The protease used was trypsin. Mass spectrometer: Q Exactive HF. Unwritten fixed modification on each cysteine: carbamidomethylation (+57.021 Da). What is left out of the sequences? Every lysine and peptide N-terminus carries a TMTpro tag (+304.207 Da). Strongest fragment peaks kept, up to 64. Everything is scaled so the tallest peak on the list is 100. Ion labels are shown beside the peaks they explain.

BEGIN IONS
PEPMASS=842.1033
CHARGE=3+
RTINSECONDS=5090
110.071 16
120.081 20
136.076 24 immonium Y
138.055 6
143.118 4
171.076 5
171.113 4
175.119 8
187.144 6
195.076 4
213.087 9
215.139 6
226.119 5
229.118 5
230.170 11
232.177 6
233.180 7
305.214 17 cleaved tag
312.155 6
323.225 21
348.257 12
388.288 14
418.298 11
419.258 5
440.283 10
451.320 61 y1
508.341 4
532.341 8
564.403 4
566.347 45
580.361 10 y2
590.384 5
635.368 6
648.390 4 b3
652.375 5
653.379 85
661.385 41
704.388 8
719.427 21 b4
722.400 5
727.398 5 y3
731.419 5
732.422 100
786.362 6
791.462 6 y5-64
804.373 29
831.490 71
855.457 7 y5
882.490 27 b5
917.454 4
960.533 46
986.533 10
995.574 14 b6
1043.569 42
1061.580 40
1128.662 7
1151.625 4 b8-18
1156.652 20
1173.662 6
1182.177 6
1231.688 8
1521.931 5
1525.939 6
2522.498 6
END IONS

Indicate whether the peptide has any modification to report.
Yes, record oxidation on M15.

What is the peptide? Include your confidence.
ETLAYLSSLEEEGAM(ox)EK
Assignment confidence: 0.99
Runners-up: n/a

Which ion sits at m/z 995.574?
m/z 995.574 is labelled b6, which refers to the first 6 residues (ETLAYL), charge 1+.

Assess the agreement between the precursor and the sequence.
Computed m/z 842.1043, giving -1.2 ppm error.